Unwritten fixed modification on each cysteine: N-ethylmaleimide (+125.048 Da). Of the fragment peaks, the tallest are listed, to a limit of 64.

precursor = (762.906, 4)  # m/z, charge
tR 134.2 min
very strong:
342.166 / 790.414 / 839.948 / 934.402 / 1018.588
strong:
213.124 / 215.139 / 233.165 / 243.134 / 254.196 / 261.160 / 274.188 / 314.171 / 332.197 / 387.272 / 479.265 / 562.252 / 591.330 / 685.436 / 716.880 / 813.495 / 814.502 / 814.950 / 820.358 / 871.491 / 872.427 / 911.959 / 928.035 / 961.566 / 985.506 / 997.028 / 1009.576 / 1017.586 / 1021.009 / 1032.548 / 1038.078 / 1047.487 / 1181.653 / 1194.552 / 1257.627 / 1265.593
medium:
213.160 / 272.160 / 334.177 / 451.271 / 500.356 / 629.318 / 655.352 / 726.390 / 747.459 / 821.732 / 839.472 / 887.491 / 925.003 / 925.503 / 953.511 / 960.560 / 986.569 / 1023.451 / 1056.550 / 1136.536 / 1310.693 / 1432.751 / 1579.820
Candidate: K(+8)STLTDM(ox)AIASGGIVFGDDADLVK(+8)LEDVK(+8) 90%
Mods: a heavy SILAC label on K1, oxidation on M7, a heavy SILAC label on K24 and a heavy SILAC label on K29; Chemical formula: C113[13C]18H218N26[15N]6O47S; Calculated monoisotopic mass: 3047.5799 Da; Share of listed intensity explained: 27%; Bonds covered: 11 of 28; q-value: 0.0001; Species: Drosophila melanogaster; Order taken from the database: K1-A8, G17-V23, K24-D27, V28-K29
Labelled peaks: y2 (254.196), y6 (747.459), y13 (1432.751), y13^2 (716.880), y14 (1579.820), y14^2 (790.414), y15^2 (839.948), y17^2 (925.003), y18^2 (953.511), y19^2 (997.028), y20^2 (1032.548), y21^3 (726.390), b8 (872.427), b9 (985.506), b10 (1056.550), b13 (1257.627), b13^2 (629.318), y16-H2O^2 (887.491), b5-H2O^2 (261.160), internal IAS (272.160), y17^2 isotope (925.503)

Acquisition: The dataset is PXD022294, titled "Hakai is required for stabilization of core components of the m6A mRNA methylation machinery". Taxonomy: Drosophila melanogaster. Sample conditions: strain: S2R+; material: cells; silac mix: Hakai knockdown (heavy) vs lacZ control knockdown (light), forward. Peptides were produced with trypsin as the protease. Instrument: Q Exactive Plus (fragmentation by HCD).